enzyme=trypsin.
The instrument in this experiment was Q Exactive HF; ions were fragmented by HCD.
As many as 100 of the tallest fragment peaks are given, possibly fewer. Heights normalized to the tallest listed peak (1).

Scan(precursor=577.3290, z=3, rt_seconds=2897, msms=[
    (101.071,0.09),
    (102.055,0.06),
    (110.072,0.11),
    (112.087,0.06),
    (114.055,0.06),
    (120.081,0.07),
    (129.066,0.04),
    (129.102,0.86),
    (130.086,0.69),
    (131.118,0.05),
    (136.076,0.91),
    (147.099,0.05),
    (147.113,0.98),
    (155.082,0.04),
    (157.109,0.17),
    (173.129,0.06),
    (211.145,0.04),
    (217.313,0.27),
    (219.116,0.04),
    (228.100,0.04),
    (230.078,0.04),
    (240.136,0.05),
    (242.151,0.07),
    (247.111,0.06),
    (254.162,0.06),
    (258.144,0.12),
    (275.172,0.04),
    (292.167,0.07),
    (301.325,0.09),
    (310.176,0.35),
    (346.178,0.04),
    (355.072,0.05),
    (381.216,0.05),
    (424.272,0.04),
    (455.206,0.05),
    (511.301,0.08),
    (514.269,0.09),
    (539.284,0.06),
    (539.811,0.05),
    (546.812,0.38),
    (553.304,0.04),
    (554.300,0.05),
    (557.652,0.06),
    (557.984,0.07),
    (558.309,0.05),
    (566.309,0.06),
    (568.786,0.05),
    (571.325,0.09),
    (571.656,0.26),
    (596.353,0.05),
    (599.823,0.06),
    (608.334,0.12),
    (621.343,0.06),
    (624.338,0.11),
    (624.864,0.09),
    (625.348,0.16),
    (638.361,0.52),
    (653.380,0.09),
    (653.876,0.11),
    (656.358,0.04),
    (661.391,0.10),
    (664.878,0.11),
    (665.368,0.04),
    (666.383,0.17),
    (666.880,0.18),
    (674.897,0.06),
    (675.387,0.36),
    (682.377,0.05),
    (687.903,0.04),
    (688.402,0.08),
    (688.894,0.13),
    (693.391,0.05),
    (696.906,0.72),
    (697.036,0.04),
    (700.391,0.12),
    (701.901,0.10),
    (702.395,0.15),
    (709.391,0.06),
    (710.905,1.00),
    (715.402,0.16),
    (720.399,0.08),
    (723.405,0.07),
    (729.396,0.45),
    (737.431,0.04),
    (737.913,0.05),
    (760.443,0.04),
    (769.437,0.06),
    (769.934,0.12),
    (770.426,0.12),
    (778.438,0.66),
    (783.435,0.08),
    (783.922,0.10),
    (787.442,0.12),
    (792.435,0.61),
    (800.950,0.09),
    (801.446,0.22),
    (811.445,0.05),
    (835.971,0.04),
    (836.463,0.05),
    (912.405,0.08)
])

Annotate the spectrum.
y1 +K at 147.11; y2 +Y at 310.18; y3 +A at 381.22; y5 +GT at 539.28; y7 +GI at 709.39; y10++ +VQR at 546.81; y13++ +GVD at 682.38; y15++ +PL at 787.44; b2 +RP at 254.16; b4 +LG at 424.27; b6 +VD at 638.36; b7 +V at 737.43; b9++ +QR at 511.30; b10++ +G at 539.81; b11++ +I at 596.35; b12++ +G at 624.86; b13++ +T at 675.39; b14++ +A at 710.91; b15++ +Y at 792.44; y1-H2O at 129.10; y1-NH3 at 130.09; y2-H2O at 292.17; y15-H2O++ at 778.44; b6-NH3 at 621.34; b7-NH3 at 720.40; b13-H2O++ at 666.38; b13-NH3++ at 666.88; b14-H2O++ at 701.90; b14-NH3++ at 702.40; b15-H2O++ at 783.44; b15-NH3++ at 783.92; precursor-H2O+++ at 571.33; precursor-NH3+++ at 571.66; internal PL at 211.15; Imm-Q at 101.07; Imm-R-NH3 at 112.09; Imm-Y at 136.08

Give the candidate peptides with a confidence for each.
{"RPLGVDVQRGIGTAYK": "very strong, 99%"}

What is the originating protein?
Serine/threonine-protein kinase MRCK beta (Cdc42bpb, Q7TT50), residues 1085 to 1100.

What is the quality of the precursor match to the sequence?
The calculated m/z comes out at 577.3284, for an error of +1.0 ppm.

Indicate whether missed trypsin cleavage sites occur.
It contains 1, located after R9.